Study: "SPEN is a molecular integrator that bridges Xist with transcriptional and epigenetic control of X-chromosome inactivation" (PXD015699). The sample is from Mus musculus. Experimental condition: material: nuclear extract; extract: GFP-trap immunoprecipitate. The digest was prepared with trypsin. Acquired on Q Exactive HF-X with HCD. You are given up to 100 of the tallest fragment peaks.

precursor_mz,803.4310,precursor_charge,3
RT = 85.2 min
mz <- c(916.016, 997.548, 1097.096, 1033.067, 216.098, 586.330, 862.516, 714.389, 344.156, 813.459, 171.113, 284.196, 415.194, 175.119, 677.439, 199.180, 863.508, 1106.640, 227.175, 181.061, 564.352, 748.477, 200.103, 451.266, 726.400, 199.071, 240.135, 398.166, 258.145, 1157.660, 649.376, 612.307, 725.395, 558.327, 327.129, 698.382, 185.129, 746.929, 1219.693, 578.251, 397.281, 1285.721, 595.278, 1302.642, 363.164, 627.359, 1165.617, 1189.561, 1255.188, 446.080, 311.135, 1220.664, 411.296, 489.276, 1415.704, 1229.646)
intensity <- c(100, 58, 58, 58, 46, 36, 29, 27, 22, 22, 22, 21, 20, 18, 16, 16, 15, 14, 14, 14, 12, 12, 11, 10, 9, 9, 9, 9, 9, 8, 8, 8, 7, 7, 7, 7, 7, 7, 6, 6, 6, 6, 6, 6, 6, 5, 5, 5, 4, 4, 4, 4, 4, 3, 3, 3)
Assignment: SQQAYPTREQLLMNALLYLR
Match probability: 99%
Mods: none
Elemental formula: C107H174N30O31S
Error: +1.2 ppm
Matched intensity: 68%
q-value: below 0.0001
Protein: Midasin (Mdn1, A2ANY6)
Protein's organism: Mus musculus
Precursor neutral mass: 2407.271 Da
Identified fragments: y1 at 175.119, internal-AL at 185.129, b2-NH3 at 199.071, internal-LL-CO at 199.180, internal-QA at 200.103, b2 at 216.098, internal-LL at 227.175, b3-NH3 at 327.129, b3 at 344.156, internal-QAY at 363.164, b4-NH3 at 398.166, b4 at 415.194, y3 at 451.266, y4 at 564.352, b5 at 578.251, b10²⁺ at 595.278, internal-PTREQ at 612.307, y5 at 677.439, internal-PTREQL at 725.395, y6 at 748.477, y7 at 862.516, y15²⁺ at 916.016, y16²⁺ at 997.548, y17²⁺ at 1033.067, y18²⁺ at 1097.096, y9 at 1106.640, b10 at 1189.561, b11 at 1302.642